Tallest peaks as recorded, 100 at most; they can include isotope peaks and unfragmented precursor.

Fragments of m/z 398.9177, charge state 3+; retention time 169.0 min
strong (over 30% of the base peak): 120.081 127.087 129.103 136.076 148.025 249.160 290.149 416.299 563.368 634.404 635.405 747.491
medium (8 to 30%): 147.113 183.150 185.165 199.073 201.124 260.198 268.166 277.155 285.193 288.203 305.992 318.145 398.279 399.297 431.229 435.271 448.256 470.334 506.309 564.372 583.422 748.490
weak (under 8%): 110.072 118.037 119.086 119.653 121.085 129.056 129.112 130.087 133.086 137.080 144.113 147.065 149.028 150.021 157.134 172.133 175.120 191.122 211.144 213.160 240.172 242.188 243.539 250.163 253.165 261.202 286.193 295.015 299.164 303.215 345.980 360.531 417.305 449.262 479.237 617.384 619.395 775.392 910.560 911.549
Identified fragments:
634.404 → y5
136.076 → imm. Y
129.103 → a1
563.368 → y4
120.081 → imm. F
249.160 → int(YL-CO)
416.299 → y3
635.405 → y5 iso1
747.491 → y6
448.256 → b3
748.490 → y6 iso1
277.155 → int(YL)
285.193 → b2
268.166 → b2-NH3
564.372 → y4 iso1
431.229 → b3-NH3
147.113 → y1
910.560 → y7
130.087 → y1-NH3
303.215 → y2
137.080 → imm. Y iso1
250.163 → int(YL-CO) iso1
617.384 → y5-NH3
121.085 → imm. F iso1
449.262 → b3 iso1
417.305 → y3 iso1
Likeliest peptide: (+43.01)-LKYLAFLRK
Chance of being right: 99%
Elemental formula: C58H95N15O12
Error: +2.3 ppm
Intensity explained: 60%
Bonds covered: 7 of 8
Protein: Large ribosomal subunit protein uL13 (RPL13A, P40429)
Observed mass: 1193.731 Da
Residues the ladder does not order: L1-K2

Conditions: The sample was obtained from Homo sapiens. The peptides result from digestion with trypsin. Peptides were fragmented with HCD.